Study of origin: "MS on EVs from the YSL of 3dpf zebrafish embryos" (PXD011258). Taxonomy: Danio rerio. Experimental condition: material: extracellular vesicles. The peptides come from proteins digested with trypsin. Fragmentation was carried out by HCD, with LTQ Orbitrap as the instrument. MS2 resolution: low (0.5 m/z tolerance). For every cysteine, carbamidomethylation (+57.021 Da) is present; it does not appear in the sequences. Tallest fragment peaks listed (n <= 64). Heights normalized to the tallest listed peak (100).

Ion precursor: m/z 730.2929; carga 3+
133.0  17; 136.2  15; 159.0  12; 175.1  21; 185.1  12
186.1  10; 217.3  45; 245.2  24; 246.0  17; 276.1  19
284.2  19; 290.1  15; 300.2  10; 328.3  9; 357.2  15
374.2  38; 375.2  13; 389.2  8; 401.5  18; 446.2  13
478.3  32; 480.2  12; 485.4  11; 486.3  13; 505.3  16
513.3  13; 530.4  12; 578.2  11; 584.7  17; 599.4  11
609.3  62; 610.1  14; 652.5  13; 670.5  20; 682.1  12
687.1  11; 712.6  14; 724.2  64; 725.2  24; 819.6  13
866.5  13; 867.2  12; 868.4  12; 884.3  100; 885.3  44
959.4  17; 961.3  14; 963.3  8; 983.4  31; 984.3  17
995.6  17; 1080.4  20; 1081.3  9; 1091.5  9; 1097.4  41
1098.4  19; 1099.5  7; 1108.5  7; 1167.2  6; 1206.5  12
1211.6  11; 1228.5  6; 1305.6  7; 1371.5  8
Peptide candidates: {"MIEINAECMNVCDMGMDR": "confident"}
Calculated monoisotopic mass: 2187.8550 Da; Mass error: +0.9 ppm; Intensity explained: 56%; Backbone bonds with an ion: 11 of 17; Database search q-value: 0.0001; Protein match: Beta-crystallin B1 (crybb1l1, E7F8M1); Position in protein: 44-61; Residues the ladder does not order: M1-I2, I4-C8, G15-M16
Peaks accounted for:
ion	m/z
y7	884.3
y6	724.2
y5	609.3
a2	217.3
y7 13C	885.3
y9	1097.4
b3	374.2
y4	478.3
y8	983.4
y6 13C	725.2
b2	245.2
y1	175.1
y9-NH3	1080.4
y9 13C	1098.4
y8 13C	984.3
y2	290.1
b8	961.3
b3 13C	375.2
b10	1206.5
y9-NH3 13C	1081.3
y11-NH3	1371.5
b11	1305.6
y10	1228.5